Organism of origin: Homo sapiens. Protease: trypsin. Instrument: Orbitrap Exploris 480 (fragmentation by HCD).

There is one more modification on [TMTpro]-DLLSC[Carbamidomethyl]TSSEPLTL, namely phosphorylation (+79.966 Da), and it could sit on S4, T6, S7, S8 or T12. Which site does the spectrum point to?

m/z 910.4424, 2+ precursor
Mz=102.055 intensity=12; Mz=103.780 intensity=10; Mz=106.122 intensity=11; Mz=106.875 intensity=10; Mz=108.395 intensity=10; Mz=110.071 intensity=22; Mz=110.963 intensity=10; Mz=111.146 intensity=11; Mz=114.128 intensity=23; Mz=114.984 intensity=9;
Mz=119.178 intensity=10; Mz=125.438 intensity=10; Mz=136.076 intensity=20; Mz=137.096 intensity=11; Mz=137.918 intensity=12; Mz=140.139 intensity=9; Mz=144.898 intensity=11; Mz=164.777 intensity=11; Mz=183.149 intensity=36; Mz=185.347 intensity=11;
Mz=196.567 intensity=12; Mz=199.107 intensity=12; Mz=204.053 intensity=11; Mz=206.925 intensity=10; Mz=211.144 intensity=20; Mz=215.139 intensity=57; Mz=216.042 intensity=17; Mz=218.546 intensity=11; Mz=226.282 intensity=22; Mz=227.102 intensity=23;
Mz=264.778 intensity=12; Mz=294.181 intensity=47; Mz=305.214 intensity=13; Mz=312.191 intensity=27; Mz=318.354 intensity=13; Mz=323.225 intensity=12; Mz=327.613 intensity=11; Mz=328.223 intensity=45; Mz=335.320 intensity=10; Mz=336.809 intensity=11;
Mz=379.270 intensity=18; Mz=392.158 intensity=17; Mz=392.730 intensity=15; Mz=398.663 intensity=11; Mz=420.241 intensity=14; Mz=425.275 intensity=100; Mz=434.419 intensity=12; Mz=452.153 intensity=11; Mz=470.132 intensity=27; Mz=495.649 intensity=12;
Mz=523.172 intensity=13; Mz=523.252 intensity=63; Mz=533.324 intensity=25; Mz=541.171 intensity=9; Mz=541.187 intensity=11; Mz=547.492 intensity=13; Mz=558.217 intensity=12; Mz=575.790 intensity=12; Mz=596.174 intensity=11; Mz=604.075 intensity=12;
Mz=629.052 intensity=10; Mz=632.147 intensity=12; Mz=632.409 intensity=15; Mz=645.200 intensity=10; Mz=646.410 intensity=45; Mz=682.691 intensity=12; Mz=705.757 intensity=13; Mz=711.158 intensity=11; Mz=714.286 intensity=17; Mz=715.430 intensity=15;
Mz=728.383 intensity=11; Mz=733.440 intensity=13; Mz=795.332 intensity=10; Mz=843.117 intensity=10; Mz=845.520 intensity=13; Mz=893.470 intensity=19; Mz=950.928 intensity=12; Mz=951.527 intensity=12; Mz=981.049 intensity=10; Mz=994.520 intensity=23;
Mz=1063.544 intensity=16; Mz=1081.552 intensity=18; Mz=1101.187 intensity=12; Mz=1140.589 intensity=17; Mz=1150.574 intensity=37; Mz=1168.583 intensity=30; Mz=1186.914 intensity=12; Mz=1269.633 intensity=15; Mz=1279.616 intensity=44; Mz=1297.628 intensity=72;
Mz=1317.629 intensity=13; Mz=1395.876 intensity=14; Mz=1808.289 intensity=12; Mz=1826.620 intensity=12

T12 is the site: [TMTpro]-DLLSC[Carbamidomethyl]TSSEPLT[Phospho]L. The modification must be on T12, not on S8, to fit y4 at 523.252, b8 at 1168.583 and b9 at 1297.628. A modification at T12 accounts for y4 at 523.252, b8 at 1168.583 and b9 at 1297.628, whereas one at S7 does not. Judged by y4 at 523.252, b8 at 1168.583 and b9 at 1297.628, the fit is to T12 and not to T6.

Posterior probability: 99%
Assignments: 102.055: immonium E | 215.139: y2-H3PO4 | 305.214: tag ion | 328.223: y3-H3PO4 | 392.158: PLT[Phospho] internal | 420.241: b1 | 425.275: y4-H3PO4 | 523.252: y4 | 533.324: b2 | 646.410: b3 | 715.430: b4-H2O | 728.383: y7-H3PO4 | 733.440: b4 | 893.470: b5 | 994.520: b6 | 1063.544: b7-H2O | 1081.552: b7 | 1140.589: a8 | 1150.574: b8-H2O | 1168.583: b8 | 1269.633: a9 | 1279.616: b9-H2O | 1297.628: b9